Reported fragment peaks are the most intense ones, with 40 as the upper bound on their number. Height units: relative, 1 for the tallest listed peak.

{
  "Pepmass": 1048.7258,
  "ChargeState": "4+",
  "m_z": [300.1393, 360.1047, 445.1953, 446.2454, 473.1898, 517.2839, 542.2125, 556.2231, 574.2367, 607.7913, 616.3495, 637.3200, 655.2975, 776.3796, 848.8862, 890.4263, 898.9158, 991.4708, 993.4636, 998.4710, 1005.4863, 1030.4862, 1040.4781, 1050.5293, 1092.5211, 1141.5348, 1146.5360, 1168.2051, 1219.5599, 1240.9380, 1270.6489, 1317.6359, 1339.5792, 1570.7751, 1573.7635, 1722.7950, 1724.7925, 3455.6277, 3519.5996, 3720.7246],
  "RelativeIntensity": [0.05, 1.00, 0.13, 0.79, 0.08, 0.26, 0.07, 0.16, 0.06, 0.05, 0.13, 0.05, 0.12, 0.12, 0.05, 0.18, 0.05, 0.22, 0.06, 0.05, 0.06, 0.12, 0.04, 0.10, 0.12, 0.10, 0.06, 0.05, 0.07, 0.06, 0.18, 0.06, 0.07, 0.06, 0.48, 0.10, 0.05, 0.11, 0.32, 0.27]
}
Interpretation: DEDITVVM[+15.9949]GVNQDKYDAANHHVISNASC[+57.0215]TTNC[+57.0215]VAPMAK
Estimated confidence: high, 90%
PTMs: oxidation on M8, carbamidomethylation on C28 and carbamidomethylation on C32; Formula: C172H275N51O63S4; Calculated monoisotopic mass: 4190.8766 Da; Bond coverage: 13 of 37; Organism: Streptomyces rimosus; Stretches of unproven order: D1-D3, V7-V22, I23-A26, S27-C28, P35-K38
Marked peaks: internal APM 300.1393; b3 360.1047; a4 445.1953; y4 446.2454; b4 473.1898; y5 517.2839; b5-H2O 556.2231; b5 574.2367; y6 616.3495; b6-H2O 655.2975; y7 776.3796; y8 890.4263; y9 991.4708; y19-H2O^2+ 1040.4781; y10 1092.5211; y12 1339.5792; y16 1724.7925; y32 3519.5996

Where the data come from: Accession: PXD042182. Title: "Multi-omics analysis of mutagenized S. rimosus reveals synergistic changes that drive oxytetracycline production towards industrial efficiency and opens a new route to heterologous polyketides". Sampled organism(s): Streptomyces rimosus subsp. rimosus. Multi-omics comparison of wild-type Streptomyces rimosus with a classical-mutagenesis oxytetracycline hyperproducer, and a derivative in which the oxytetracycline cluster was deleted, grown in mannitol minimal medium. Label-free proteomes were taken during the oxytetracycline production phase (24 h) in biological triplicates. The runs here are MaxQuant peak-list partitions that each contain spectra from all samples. Sample conditions: material: cells. The proteins had been digested by trypsin. Which instrument? Q Exactive HF. Fragments with a clear isotope pattern were recalculated as singly charged ions.